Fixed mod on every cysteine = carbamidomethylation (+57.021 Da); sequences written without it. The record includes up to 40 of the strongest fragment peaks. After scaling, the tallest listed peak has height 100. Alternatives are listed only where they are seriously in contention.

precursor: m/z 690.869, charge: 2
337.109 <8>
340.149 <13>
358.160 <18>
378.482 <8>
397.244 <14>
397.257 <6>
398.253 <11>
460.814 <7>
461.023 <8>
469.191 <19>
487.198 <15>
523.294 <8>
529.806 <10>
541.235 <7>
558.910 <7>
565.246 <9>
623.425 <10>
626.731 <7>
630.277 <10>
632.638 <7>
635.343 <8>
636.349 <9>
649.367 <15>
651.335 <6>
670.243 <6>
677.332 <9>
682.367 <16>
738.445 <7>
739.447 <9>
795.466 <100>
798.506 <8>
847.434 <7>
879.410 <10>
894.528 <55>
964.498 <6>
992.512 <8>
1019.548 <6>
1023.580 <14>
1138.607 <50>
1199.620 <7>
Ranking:
* EIDEVGDLLHLK | 0.99
Modified residues: none
Intensity explained: 58%
From protein: serine C-palmitoyltransferase (SPTLC2, A5PKM3)
Species: Bos taurus
Precursor neutral mass: 1379.723 Da
Annotated peaks: y3 397.257 | y5 623.425 | y6 738.445 | y7 795.466 | y8 894.528 | y9 1023.580 | y10 1138.607 | b3 358.160 | b4 487.198 | b3-H2O 340.149 | b4-H2O 469.191 | p-NH3++ 682.367

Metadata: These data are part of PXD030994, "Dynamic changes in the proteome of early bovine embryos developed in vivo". The sample material stems from Bos taurus. Sample conditions: strain: Holstein (donor dams); material: pooled embryos; setting: developed in vivo; time: blastocyst. The sample was digested using trypsin. The data come from timsTOF Pro.